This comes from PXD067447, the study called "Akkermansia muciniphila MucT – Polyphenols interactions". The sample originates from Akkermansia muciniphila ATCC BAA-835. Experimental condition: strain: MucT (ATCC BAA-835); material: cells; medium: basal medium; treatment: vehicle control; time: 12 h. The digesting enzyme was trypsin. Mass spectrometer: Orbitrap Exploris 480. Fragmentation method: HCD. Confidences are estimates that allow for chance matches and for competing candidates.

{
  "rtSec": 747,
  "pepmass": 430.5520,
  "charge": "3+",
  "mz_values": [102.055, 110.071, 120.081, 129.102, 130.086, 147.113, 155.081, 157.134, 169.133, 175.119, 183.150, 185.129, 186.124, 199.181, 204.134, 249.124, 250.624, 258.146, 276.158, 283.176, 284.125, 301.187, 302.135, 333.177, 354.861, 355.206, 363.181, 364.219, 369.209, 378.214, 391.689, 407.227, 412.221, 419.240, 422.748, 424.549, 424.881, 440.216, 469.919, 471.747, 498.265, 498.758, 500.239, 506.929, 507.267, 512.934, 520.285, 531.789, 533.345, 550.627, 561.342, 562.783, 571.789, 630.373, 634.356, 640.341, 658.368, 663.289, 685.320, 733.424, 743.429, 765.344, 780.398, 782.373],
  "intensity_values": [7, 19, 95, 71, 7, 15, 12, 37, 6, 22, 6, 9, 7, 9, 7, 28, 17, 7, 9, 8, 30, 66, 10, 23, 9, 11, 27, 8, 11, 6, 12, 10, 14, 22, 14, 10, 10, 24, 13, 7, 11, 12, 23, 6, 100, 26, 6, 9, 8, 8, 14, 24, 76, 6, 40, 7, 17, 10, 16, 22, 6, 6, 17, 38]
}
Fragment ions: 175.119: y1 +R, 419.240: y3 +PF, 520.285: y4 +T, 407.227: y6^2 +RH, 471.747: y7^2 +E, 507.267: y8^2 +A, 571.789: y9^2 +E, 498.265: y8-H2O^2, 498.758: y8-NH3^2, 562.783: y9-H2O^2, 249.124: a2, 424.549: prec-H2O^3, 102.055: imm. E, 110.071: imm. H, 120.081: imm. F, 424.881: prec-H2O^3 iso1
Proposed peptide: FEAERHTPFR
Confidence in the match: 0.99
Modifications: none; Calculated monoisotopic mass: 1288.6313 Da; Precursor mass error: +2.2 ppm; Backbone bonds with an ion: 7 of 9; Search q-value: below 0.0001; From protein: Signal peptidase I (Amuc_1465, B2UL14); Protein positions: 233-242; Observed mass: 1288.634 Da; Order not shown by the fragments: R5-H6, P8-F9
Another precursor seems to contribute: KVYGIPGK, charge 2, m/z 431.26; its peaks: 147.113: y1, 204.134: y2, 301.187: y3, 561.342: b5, 634.356: y6, 733.424: y7